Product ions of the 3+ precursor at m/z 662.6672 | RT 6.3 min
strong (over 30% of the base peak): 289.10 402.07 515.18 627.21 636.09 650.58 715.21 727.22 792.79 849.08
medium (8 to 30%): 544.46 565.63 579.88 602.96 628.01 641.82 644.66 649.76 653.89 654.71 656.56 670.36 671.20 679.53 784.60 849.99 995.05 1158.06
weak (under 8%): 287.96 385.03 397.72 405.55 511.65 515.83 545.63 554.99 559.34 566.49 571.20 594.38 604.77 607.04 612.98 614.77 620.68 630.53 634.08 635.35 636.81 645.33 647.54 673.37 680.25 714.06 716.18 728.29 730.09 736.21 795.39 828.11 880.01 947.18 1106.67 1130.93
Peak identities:
- 289.10: y2 +NR
- 402.07: y3 +L
- 515.18: y4 +I
- 715.21: y6 +SL
- 995.05: b6
- 1158.06: b7 +Y
- 579.88: b7^2
- 636.09: b8^2 +L
- 679.53: b9^2 +S
- 736.21: b10^2 +L
- 792.79: b11^2 +I
- 849.08: b12^2 +L
- 385.03: y3-NH3
- 627.21: b8-H2O^2
- 727.22: b10-H2O^2
- 656.56: precursor-H2O^3
- 716.18: y6 isotope
Candidate peptides:
  (tmt)-M(diox)PC(cam)TEDYLSLILNR | 85%
  something else | 15%
Calculated mass: 1984.9801 Da | Mass error: -0.2 ppm | Bonds covered: 7 of 13 | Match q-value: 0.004 | Species: Bos taurus | Observed mass: 1984.980 Da

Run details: Origin (species): Mus musculus. Proteolysis was carried out with trypsin. Peptide fragmentation: CID. Fragments were measured at unit resolution, so match them within 0.5 m/z.